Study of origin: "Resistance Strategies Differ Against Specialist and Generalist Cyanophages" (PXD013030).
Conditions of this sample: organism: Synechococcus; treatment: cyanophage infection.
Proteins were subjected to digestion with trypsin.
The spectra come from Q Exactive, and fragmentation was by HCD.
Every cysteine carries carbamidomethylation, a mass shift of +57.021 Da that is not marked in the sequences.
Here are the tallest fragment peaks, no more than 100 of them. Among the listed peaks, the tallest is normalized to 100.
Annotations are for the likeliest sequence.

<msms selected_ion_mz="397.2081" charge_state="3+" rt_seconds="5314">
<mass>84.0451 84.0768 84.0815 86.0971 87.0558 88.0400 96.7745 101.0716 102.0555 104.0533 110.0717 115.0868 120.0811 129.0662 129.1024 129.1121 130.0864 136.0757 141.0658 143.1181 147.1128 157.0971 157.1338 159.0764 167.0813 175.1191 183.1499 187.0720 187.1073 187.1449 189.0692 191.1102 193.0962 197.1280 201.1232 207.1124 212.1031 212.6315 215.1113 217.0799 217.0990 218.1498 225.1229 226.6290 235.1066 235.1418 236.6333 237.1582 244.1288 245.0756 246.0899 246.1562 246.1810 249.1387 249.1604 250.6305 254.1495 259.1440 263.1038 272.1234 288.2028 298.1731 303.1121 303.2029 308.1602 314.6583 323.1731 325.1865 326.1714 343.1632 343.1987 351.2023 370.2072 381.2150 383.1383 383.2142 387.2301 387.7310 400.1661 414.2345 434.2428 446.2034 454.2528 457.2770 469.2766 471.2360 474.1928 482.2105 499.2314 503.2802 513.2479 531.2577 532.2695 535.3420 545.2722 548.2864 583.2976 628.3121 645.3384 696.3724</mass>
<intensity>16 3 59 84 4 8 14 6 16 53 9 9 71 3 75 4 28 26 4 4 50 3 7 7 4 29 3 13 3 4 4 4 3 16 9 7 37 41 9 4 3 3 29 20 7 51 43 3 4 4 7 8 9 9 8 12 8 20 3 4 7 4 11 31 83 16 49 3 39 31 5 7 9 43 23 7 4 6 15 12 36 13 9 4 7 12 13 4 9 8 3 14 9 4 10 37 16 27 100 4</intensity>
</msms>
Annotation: y1 +K (147.1128), y2 +V (246.1810), y3 +G (303.2029), y4 +M (434.2428), y5 +N (548.2864), y6 +P (645.3384), y6 2+ (323.1731), b3 +VKD (343.1987), b4 +A (414.2345), b5 +M (545.2722), y1-H2O (129.1024), y1-NH3 (130.0864), y5-NH3 (531.2577), y6-NH3 (628.3121), y6-NH3 2+ (314.6583), b3-H2O (325.1865), b3-NH3 (326.1714), b10-H2O 2+ (513.2479), NMG internal (303.1121), PNMG internal (400.1661), KDAM internal (446.2034), PNMGV internal (499.2314), imm. K-NH3 (84.0815), imm. N (87.0558), imm. D (88.0400), imm. M (104.0533)
Top candidate: VKDAMPNMGVK - 99%
Modified residues: none
Formula: C50H88N14O15S2
Calculated mass: 1188.5995 Da
Precursor mass error: +2.5 ppm
Matched intensity: 41%
Bonds covered: 8 of 10
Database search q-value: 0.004
Peptide ends: one end was not made by the enzyme